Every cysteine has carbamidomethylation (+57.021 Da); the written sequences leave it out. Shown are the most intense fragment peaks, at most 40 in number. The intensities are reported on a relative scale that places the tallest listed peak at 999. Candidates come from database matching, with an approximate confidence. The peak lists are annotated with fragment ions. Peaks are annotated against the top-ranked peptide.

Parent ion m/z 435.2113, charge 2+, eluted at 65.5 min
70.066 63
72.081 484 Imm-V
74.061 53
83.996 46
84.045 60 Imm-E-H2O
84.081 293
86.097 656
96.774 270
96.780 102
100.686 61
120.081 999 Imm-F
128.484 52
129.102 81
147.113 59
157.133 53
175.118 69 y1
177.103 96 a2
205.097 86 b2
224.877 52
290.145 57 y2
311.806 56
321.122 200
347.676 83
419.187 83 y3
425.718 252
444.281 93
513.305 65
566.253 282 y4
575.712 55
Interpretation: FGVFEDR
Assignment confidence: 98%
Chemical formula: C40H56N10O12
Calculated monoisotopic mass: 868.4079 Da
Matched intensity: 46%
Species: Bacillus subtilis
Precursor neutral mass: 868.408 Da

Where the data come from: The study covers Escherichia coli and Bacillus subtilis subsp. subtilis 6051-HGW. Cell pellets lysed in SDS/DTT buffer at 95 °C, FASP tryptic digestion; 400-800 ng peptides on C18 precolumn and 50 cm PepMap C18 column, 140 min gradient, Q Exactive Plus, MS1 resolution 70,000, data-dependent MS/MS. Recorded for this sample: strain: ATCC 6051; material: cells; medium: Bacillus minimal medium with glucose; treatment: glucose-2-13C labeling; dose: 0% 13C2 glucose (natural abundance). Digestion enzyme: trypsin. The spectra come from Q Exactive Plus, and fragmentation was by HCD.